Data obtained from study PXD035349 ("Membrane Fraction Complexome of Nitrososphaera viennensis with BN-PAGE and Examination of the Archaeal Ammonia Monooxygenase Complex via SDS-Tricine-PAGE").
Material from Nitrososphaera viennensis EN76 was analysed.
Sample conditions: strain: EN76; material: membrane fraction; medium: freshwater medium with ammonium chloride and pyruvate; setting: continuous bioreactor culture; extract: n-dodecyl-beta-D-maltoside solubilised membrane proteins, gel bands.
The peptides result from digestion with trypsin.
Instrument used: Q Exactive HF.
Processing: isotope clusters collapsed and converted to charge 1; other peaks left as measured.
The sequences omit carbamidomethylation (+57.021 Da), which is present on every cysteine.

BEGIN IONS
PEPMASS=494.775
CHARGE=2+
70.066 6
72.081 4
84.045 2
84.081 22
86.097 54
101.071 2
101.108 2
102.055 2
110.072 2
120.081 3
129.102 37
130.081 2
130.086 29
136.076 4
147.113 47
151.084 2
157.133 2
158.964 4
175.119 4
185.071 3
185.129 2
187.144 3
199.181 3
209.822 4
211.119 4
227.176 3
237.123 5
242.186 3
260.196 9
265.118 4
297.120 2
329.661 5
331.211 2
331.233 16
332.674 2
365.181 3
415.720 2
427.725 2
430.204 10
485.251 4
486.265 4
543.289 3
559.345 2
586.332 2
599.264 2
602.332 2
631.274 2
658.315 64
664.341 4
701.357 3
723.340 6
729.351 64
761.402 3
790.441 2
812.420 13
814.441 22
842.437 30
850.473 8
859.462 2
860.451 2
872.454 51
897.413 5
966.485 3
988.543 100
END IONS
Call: ARSDLDALK (prob. 0.99)
PTMs: none; Theoretical neutral mass: 987.5349 Da; Intensity explained: 75%; Cleavages seen: 6 of 8; Protein match: Uncharacterized protein (NVIE_017410, A0A060HKK3); Residues: 95-103; Neutral mass: 987.535 Da; Residues the ladder does not order: A1-R2, S3-D4
Identified fragments: 988.54 is p+, 729.35 is b7+, 658.32 is b6+, 86.10 is immonium L/I, 147.11 is y1+, 129.10 is y1-H2O+, 842.44 is b8+, 130.09 is y1-NH3+, 84.08 is immonium K-NH3, 814.44 is a8+, 331.23 is y3+, 430.20 is b4+, 260.20 is y2+, 329.66 is b6++, 486.27 is p-NH3++, 211.12 is b2-NH3+, 761.40 is y7+, 701.36 is a7+, 242.19 is y2-H2O+, 365.18 is b7++, 543.29 is b5+, 559.35 is y5+, 101.11 is immonium K, 157.13 is internal-AL-CO, 185.13 is internal-AL